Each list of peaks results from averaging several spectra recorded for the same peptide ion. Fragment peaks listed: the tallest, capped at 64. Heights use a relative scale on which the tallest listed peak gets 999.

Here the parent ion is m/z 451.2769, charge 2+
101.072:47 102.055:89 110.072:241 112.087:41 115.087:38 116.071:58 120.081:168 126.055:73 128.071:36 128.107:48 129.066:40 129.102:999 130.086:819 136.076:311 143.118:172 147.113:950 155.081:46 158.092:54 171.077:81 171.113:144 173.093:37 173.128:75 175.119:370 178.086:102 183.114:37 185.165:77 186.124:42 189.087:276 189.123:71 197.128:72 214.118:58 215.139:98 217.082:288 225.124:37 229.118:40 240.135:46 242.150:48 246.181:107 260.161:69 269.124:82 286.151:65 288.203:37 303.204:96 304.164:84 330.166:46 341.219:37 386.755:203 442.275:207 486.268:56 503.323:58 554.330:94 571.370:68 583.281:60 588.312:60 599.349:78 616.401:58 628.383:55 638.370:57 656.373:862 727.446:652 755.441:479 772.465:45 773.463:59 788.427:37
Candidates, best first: {"ERISLGVK": "secure"}
Bonds covered: 7 of 7 | Organism: Escherichia coli | Order taken from the database: none
Interpreted peaks:
101.072 47 ?
102.055 89 a1
110.072 241 ?
112.087 41 imm R-NH3
115.087 38 ?
116.071 58 ?
120.081 168 ?
126.055 73 ?
128.071 36 ?
128.107 48 ?
129.066 40 ?
129.102 999 y1-H2O
130.086 819 y1-NH3
136.076 311 ?
143.118 172 internal LG-CO
147.113 950 y1
155.081 46 ?
158.092 54 ?
171.077 81 ?
171.113 144 internal LG
173.093 37 ?
173.128 75 ?
175.119 370 ?
178.086 102 ?
183.114 37 ?
185.165 77 ?
186.124 42 ?
189.087 276 ?
189.123 71 ?
197.128 72 ?
214.118 58 ?
215.139 98 ?
217.082 288 ?
225.124 37 ?
229.118 40 ?
240.135 46 ?
242.150 48 ?
246.181 107 y2
260.161 69 ?
269.124 82 b2-NH3
286.151 65 b2
288.203 37 ?
303.204 96 y3
304.164 84 ?
330.166 46 ?
341.219 37 ?
386.755 203 y7^2+
442.275 207 parent-H2O^2+
486.268 56 b4
503.323 58 y5
554.330 94 ?
571.370 68 ?
583.281 60 ?
588.312 60 ?
599.349 78 b5
616.401 58 y6
628.383 55 a6
638.370 57 ?
656.373 862 b6
727.446 652 a7
755.441 479 b7
772.465 45 ?
773.463 59 ?
788.427 37 ?

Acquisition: The sample derives from Escherichia coli. Fragmentation | HCD.